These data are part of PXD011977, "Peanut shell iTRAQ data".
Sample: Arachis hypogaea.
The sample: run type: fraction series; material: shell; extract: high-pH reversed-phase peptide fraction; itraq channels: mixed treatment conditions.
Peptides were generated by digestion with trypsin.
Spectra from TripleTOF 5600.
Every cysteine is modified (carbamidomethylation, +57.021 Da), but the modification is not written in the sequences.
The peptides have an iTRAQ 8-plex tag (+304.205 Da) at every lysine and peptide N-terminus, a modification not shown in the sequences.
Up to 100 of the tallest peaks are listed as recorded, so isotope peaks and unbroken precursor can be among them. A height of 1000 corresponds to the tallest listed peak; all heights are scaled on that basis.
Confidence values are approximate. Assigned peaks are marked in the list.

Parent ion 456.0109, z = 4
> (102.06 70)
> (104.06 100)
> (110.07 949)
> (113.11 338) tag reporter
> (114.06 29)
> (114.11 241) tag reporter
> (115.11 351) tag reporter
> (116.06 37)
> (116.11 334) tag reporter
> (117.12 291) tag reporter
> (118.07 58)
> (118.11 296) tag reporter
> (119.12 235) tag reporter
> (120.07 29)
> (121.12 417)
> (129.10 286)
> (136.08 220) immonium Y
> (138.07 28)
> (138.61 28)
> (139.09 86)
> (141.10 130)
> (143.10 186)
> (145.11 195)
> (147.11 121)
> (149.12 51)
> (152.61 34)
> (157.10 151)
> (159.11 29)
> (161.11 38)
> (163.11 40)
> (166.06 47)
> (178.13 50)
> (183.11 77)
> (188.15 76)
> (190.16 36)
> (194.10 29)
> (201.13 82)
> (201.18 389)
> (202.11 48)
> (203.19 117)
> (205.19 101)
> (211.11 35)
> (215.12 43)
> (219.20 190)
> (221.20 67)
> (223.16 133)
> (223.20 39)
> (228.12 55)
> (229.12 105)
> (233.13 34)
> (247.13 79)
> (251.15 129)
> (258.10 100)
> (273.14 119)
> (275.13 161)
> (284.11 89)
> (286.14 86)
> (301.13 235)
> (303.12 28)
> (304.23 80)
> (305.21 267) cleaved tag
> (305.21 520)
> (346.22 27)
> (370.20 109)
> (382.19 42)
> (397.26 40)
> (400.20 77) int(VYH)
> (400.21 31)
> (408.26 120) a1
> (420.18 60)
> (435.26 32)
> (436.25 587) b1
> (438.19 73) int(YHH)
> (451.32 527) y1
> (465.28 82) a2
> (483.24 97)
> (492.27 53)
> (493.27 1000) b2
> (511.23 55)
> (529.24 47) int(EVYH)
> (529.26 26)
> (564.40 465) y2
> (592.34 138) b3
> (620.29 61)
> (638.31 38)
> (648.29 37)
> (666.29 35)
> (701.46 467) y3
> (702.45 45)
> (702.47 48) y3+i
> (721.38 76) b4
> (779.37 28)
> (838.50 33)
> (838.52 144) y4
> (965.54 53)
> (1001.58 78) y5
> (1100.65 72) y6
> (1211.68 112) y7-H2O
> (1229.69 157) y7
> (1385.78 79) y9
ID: MGVEVYHHLK
Reliability: 99%
Elemental formula: C69[13C]14H133N21[15N]2O20S
Error: -4.6 ppm
Share of listed intensity explained: 48%
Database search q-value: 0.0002
Observed mass: 1820.014 Da
Order not shown by the fragments: none